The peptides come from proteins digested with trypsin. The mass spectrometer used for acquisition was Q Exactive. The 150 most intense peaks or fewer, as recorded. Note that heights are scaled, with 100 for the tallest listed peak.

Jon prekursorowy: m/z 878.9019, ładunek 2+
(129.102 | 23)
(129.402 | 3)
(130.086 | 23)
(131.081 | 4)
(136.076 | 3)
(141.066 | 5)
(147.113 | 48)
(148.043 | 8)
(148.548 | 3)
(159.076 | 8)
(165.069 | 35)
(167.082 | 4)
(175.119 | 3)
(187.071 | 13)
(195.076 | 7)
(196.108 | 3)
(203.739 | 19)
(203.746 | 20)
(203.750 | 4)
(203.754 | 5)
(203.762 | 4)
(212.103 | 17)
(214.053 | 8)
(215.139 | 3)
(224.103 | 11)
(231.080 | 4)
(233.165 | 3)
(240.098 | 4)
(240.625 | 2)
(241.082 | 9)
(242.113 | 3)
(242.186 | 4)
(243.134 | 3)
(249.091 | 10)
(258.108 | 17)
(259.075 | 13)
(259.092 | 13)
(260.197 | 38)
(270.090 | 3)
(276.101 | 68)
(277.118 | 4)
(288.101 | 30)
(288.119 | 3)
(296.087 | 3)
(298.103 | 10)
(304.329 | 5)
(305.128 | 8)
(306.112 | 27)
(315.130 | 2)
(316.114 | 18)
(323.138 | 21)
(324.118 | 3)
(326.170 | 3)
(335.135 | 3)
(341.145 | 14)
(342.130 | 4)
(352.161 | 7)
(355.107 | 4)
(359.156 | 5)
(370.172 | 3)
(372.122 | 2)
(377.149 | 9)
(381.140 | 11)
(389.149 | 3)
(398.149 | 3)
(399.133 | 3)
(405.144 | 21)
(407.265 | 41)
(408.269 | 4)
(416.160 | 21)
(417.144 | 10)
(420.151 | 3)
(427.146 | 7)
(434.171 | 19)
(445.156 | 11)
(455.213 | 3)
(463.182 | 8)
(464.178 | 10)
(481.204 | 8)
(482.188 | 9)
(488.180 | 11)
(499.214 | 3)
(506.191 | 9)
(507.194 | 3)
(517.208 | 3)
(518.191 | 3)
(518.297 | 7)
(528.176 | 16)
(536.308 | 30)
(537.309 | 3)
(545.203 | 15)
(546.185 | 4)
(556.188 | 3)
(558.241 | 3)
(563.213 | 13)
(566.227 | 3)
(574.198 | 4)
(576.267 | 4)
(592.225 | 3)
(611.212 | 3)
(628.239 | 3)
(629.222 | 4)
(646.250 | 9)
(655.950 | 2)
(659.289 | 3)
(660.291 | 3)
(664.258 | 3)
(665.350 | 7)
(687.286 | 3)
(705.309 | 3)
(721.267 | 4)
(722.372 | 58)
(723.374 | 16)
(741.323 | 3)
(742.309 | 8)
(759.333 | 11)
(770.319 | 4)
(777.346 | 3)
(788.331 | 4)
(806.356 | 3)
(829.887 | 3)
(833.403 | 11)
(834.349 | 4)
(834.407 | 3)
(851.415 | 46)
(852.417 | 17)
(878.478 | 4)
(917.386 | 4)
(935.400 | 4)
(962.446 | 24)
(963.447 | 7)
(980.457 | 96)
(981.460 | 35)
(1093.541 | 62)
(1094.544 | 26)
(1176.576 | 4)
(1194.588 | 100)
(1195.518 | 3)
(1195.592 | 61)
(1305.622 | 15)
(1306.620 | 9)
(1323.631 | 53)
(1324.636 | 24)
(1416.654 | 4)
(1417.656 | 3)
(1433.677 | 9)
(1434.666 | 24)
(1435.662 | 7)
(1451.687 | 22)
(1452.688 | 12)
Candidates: {"GTM(ox)QETIEEGEEFLK": "99%"}
Modified residues: oxidation on M3; Formula: C74H117N17O30S; Calculated mass: 1755.7873 Da; Precursor error: +1.1 ppm; Intensity explained: 76%; Bond coverage: 13 of 14; Precursor neutral mass: 1755.789 Da; Order not fixed by the main ion series: G1-T2
Peak labels: y1 (147.11) | y2 (260.20) | y3 (407.27) | y4 (536.31) | y5 (665.35) | y6 (722.37) | y7 (851.42) | y8 (980.46) | y9 (1093.54) | y10 (1194.59) | y11 (1323.63) | y12 (1451.69) | b2 (159.08) | b3 (306.11) | b4 (434.17) | b5 (563.21) | b6 (664.26) | b7 (777.35) | y1-H2O (129.10) | y1-NH3 (130.09) | y2-H2O (242.19) | y4-H2O (518.30) | y7-H2O (833.40) | y8-H2O (962.45) | y10-H2O (1176.58) | y11-H2O (1305.62) | y12-H2O (1433.68) | y12-NH3 (1434.67) | b2-H2O (141.07) | b3-CH4SO (242.11) | b3-H2O (288.10) | b4-CH4SO (370.17) | b4-H2O (416.16) | b4-NH3 (417.14) | b5-CH4SO (499.21) | b5-H2O (545.20) | b5-NH3 (546.19) | b6-H2O (646.25) | b7-H2O (759.33) | a2 (131.08) | int EG (187.07) | int TI (215.14) | int TM(ox)-H2O (231.08) | int QE-H2O (240.10) | int EE-H2O (241.08) | int IE (243.13) | int TM(ox) (249.09) | int QE (258.11) | int EE (259.09) | int M(ox)Q (276.10) | int EF (277.12) | int EEG-H2O (298.10) | int EEG (316.11) | int QET-H2O (341.15) | int QET (359.16) | int TM(ox)Q (377.15) | int M(ox)QE (405.14) | int EEGE (445.16) | int GEEF (463.18) | int TM(ox)QE (506.19) | y3+i (408.27) | int TM(ox)QE+i (507.19) | y4+i (537.31) | y6+i (723.37) | y7-H2O+i (834.41) | y7+i (852.42) | y8-H2O+i (963.45) | y8+i (981.46) | y9+i (1094.54) | y10+i (1195.59) | y11-H2O+i (1306.62) | y11+i (1324.64) | y12-NH3+i (1435.66) | y12+i (1452.69)